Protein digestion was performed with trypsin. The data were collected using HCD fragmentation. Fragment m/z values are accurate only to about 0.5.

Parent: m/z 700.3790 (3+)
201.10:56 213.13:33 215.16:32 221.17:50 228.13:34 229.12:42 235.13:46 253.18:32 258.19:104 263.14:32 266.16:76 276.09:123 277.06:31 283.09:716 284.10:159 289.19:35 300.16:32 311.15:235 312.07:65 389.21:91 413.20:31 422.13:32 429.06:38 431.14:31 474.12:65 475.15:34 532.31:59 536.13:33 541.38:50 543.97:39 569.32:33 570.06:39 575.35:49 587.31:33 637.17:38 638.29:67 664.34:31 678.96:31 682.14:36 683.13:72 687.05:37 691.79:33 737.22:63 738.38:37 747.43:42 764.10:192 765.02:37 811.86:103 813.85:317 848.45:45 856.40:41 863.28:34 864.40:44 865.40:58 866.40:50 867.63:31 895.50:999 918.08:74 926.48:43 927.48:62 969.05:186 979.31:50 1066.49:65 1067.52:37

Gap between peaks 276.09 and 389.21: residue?
Gap 113.12: leucine or isoleucine (L/I), residue mass 113.08.

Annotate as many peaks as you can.
y2 276.09, y3 389.21, y4 575.35, y6 863.28, y12 2+ 764.10, y13 2+ 813.85, b2 311.15, b3 474.12, y2-H2O 258.19, a2 283.09

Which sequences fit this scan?
#1 YFYVLRPILAC[Carbamidomethyl]QWIEK [0.95]